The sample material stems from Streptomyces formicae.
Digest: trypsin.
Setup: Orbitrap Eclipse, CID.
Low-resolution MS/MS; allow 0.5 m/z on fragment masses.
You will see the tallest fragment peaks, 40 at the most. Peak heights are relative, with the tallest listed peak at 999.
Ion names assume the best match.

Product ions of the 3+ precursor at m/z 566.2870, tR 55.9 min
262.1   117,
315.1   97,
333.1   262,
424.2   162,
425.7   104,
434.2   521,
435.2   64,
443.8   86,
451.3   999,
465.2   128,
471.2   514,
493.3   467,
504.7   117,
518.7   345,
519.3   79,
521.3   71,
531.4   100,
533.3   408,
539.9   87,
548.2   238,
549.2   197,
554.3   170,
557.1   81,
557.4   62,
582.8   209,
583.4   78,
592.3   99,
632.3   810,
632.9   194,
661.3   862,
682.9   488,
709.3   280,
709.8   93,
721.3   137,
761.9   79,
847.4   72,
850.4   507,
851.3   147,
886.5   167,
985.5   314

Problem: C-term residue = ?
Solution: That is arginine (R).

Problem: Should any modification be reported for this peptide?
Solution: Yes, as follows: a TMTpro tag on the N-terminus.

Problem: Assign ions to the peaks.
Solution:
  262.1 y2
  315.1 y3-18
  333.1 y3
  424.2 y7^2
  425.7 b5^2
  434.2 y4
  435.2 y4 iso1
  493.3 a2
  518.7 b6^2
  521.3 b2
  533.3 y5
  582.8 b7^2
  592.3 b3
  632.3 b8^2
  661.3 y6
  682.9 b9^2
  709.3 b10-18^2
  721.3 b4
  761.9 b11^2
  847.4 y7
  850.4 b5
  851.3 b5 iso1

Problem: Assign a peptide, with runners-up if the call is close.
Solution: [TMTpro]-DTAEEWQVTASR - 99%

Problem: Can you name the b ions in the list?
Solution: b2, b3, b4, b5, b6, b7, b8, b9 and b11.

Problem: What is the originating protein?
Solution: ADP-ribose pyrophosphatase (KY5_1675c, A0A291Q5C9), residues 5 to 16.